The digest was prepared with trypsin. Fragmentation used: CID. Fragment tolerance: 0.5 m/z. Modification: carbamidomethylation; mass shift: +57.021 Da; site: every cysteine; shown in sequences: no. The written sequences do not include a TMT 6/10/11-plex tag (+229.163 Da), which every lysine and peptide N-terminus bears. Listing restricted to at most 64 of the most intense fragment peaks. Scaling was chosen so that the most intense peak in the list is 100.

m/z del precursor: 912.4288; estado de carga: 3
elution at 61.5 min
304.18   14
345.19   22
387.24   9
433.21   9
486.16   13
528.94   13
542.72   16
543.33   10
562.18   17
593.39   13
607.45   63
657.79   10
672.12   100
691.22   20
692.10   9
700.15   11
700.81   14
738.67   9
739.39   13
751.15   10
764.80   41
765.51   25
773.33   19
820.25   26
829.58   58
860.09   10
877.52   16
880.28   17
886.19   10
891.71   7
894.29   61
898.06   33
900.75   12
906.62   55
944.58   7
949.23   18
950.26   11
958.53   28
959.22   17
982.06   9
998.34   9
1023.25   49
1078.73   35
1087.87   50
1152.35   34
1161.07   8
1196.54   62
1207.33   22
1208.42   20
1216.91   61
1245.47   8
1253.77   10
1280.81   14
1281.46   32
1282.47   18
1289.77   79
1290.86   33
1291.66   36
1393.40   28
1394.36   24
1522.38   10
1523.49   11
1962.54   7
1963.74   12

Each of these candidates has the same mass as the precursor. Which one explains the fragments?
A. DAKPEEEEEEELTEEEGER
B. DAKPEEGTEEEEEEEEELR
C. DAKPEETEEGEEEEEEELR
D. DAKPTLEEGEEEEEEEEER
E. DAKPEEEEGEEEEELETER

Choice D, DAKPTLEEGEEEEEEEEER. The b and y ion matches total 10 for A, 8 for B, 7 for C, 30 for D and 10 for E.

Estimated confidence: very high
Ion assignments: 304.18: y2 | 345.19: b1 | 387.24: b3++ | 433.21: y3 | 486.16: b5++ | 542.72: b6++ | 562.18: y4 | 607.45: b7++ | 672.12: b8++ | 691.22: y5 | 692.10: y5 13C | 700.81: b9++ | 764.80: b10++ | 773.33: b3 | 820.25: y6 | 829.58: b11++ | 894.29: b12++ | 906.62: precursor-H2O+++ | 949.23: y7 | 950.26: y7 13C | 958.53: b13++ | 982.06: y16++ | 1023.25: b14++ | 1078.73: b15-H2O++ or y8 | 1087.87: b15++ | 1152.35: b16++ | 1196.54: y18++ or b7-NH3 | 1207.33: y9 | 1208.42: y9 13C | 1216.91: b17++ | 1281.46: b18++ | 1393.40: y11 | 1394.36: y11 13C | 1522.38: y12 | 1523.49: y12 13C | 1962.54: y16